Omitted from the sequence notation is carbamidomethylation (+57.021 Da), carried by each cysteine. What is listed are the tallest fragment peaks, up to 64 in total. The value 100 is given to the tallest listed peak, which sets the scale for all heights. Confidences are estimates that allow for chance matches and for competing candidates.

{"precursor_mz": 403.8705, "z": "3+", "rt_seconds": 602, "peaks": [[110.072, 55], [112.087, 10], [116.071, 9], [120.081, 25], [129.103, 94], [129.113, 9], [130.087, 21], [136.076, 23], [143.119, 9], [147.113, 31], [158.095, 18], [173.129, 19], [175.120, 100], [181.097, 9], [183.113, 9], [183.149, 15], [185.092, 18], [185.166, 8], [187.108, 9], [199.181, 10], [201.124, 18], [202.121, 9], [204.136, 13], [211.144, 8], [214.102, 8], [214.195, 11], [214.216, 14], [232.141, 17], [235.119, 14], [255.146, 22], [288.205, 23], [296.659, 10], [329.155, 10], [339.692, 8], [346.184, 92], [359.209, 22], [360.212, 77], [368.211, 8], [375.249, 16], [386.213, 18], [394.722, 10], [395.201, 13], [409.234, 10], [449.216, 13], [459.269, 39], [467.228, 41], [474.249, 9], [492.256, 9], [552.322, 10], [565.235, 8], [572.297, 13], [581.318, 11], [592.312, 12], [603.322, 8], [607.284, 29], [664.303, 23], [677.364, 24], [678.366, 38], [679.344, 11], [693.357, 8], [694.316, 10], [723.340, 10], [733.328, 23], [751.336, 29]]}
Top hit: RFTSDGSINGR
ID confidence: 0.99
Molecular formula: C49H80N18O18; Backbone bonds with an ion: 7 of 10; Taxon: Danio rerio; Precursor neutral mass: 1208.590 Da; Peptide ends: one end was not made by the enzyme
Assigned peaks:
* 112.087 = immonium R-NH3
* 120.081 = immonium F
* 129.113 = a(1)
* 158.095 = y(1)-NH3
* 175.120 = y(1)
* 232.141 = y(2)
* 329.155 = y(3)-NH3
* 346.184 = y(3)
* 459.269 = y(4)
* 474.249 = b(4)-H2O
* 492.256 = b(4)
* 603.322 = y(6)
* 607.284 = b(5)
* 664.303 = b(6)
* 723.340 = a(7)
* 733.328 = b(7)-H2O
* 751.336 = b(7)

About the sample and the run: organism=Danio rerio. Conditions of this sample: material: gastrointestinal tract. The proteins underwent trypsin digestion. Data were collected with HCD fragmentation on Q Exactive HF.